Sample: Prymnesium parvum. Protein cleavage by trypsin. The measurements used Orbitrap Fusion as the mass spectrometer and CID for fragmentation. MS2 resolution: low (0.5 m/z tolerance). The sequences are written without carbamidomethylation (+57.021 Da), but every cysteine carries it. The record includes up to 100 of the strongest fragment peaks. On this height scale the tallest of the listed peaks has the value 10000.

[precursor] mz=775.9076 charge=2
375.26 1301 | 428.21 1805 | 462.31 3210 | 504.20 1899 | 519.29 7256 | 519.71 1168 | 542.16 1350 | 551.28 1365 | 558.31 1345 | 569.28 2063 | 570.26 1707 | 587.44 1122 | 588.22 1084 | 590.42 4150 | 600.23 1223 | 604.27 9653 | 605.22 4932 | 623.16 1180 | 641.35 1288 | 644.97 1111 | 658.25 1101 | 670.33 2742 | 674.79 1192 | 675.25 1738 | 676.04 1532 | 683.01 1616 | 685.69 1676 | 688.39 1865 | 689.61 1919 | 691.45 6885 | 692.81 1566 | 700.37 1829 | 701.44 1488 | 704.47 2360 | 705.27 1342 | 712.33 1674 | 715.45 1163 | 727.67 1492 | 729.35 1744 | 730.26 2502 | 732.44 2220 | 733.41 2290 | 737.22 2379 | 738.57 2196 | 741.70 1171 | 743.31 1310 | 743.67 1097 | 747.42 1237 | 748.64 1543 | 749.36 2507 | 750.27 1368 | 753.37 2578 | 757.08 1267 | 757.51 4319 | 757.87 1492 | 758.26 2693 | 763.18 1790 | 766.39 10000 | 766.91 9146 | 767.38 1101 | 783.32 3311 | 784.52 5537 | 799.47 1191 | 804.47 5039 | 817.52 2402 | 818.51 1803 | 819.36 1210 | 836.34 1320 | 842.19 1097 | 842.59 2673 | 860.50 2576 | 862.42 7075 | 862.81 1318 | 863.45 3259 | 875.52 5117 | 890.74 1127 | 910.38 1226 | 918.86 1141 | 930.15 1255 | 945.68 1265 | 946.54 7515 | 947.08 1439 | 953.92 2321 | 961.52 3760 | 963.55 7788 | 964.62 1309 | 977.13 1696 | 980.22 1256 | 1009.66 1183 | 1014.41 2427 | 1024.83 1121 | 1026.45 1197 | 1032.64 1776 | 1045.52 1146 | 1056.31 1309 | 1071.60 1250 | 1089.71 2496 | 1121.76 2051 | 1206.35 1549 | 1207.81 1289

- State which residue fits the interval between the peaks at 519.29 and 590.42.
  The gap is 71.13, which matches alanine (A), residue mass 71.04.

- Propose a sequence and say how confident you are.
  TLENFAALTAGSTVR (prob. 0.99)

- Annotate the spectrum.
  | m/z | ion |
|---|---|
| 375.26 | y3 |
| 462.31 | y4 |
| 519.29 | y5 |
| 590.42 | y6 |
| 691.45 | y7 |
| 804.47 | y8 |
| 875.52 | y9 |
| 946.54 | y10 |
| 1207.81 | y12 |
| 604.27 | y12²⁺ |
| 747.42 | b7 |
| 860.50 | b8 |
| 961.52 | b9 |
| 1032.64 | b10 |
| 658.25 | b6-H2O |
| 729.35 | b7-H2O |
| 1071.60 | b11-H2O |
| 766.91 | precursor-H2O²⁺ |

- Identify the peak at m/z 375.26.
  The peak at m/z 375.26 is the ion y3, which here means the last 3 residues (TVR), charge 1+.

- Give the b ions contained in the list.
  b7, b8, b9 and b10.